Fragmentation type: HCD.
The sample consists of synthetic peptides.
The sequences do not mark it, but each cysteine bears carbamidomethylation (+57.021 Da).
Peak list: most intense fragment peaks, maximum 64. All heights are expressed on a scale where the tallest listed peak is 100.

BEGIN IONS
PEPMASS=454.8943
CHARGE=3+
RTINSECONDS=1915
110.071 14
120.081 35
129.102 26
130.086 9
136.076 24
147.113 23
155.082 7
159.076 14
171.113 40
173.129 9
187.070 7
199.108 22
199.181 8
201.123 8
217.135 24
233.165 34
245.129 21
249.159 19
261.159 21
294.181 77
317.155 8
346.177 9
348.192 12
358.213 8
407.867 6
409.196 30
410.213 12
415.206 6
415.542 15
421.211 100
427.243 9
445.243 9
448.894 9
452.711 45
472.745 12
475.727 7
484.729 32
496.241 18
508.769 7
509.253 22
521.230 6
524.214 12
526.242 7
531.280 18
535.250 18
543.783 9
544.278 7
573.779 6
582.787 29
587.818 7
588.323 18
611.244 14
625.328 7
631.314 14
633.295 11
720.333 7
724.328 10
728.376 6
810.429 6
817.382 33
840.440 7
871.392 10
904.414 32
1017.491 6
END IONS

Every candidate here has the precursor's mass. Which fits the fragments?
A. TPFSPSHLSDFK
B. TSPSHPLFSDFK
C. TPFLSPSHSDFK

C.

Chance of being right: 0.99
Fragment annotation:
mz,ion
110.071,immonium H
120.081,immonium F
129.102,y1-H2O
130.086,y1-NH3
147.113,y1
171.113,a2
173.129,int LS-CO
199.108,b2
201.123,int LS
217.135,int PF-CO
233.165,int FL-CO
245.129,int PF
261.159,int FL
294.181,y2
317.155,y5 2+
346.177,b3
348.192,int FLS
358.213,int PFL
409.196,y7 2+
421.211,y11 3+
445.243,int PFLS
448.894,p-H2O 3+
452.711,y8 2+
496.241,y4
509.253,y9 2+
526.242,b10-H2O 2+
535.250,b10 2+
573.779,y10-H2O 2+
582.787,y10 2+
625.328,b6-H2O
631.314,y11 2+
633.295,y5
720.333,y6
817.382,y7
904.414,y8
1017.491,y9